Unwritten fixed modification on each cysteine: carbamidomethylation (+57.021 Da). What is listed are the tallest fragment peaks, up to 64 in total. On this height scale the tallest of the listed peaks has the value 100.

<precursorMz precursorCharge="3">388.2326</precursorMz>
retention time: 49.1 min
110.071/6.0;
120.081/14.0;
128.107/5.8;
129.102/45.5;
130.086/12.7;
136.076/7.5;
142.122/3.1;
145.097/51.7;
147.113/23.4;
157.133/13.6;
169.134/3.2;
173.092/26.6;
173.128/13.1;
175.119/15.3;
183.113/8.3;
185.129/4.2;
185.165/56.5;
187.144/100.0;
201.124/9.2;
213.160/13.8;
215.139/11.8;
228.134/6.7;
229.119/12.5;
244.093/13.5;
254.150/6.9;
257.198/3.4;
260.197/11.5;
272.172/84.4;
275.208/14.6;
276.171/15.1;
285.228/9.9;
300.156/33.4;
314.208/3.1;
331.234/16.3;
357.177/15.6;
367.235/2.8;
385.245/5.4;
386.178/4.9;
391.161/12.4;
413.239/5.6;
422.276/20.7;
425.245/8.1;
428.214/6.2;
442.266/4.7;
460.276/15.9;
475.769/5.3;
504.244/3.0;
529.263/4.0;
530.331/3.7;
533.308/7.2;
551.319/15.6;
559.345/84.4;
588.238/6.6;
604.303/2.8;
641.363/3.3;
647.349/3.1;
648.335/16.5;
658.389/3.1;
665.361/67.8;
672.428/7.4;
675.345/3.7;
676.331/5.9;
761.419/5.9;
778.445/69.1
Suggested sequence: IVTAINEFKK (0.99)
Mods: none | Precursor error: +0.2 ppm | Share of listed intensity explained: 41% | Bond coverage: 8 of 9 | Precursor neutral mass: 1161.676 Da
Assigned peaks:
778.445: y6
665.361: y5
185.165: a2
129.102: y1-18
147.113: y1
422.276: y3
648.335: y5-17
551.319: y4
357.177: internal INE
275.208: y2
120.081: imm. F
213.160: b2
130.086: y1-17
391.161: internal NEF
425.245: y7^2
533.308: y4-18
428.214: internal AINE
761.419: y6-17
385.245: b4
475.769: y8^2
257.198: y2-18
647.349: y5-18
314.208: b3
504.244: internal INEF
367.235: b4-18

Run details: Enzymatic digestion was performed using trypsin. The data come from Orbitrap Exploris 480.